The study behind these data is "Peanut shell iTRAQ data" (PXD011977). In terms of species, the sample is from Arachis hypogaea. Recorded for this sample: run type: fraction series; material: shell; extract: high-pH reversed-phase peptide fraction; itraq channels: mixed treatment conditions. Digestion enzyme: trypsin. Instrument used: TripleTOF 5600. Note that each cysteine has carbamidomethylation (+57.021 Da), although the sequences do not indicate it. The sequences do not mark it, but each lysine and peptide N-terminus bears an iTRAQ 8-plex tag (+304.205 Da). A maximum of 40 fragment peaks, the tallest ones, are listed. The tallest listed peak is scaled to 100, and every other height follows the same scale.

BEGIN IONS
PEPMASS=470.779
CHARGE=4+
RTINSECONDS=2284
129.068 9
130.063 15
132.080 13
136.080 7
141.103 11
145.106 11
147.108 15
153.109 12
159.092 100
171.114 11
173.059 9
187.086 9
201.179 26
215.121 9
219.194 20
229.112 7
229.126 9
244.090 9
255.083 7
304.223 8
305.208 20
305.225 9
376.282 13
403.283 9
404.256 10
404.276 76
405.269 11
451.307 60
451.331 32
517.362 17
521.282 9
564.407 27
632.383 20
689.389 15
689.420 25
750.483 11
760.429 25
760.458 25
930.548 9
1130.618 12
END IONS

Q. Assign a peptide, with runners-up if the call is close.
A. VIDGAIGAEWLK
Match confidence: very high

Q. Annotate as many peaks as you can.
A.
imm W 159.092
b1+ 404.276
y1+ 451.307
y2+ 564.407
b4+ 689.420
b5+ 760.458
whole tag 305.208
b3+ 632.383
b2+ 517.362
a1+ 376.282
b9+ 1130.618
y3+ 750.483
b7+ 930.548
int DGA 244.090

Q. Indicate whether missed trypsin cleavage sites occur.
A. None.

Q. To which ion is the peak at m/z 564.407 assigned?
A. m/z 564.407: y2+, the last 2 residues (LK), charge 1+.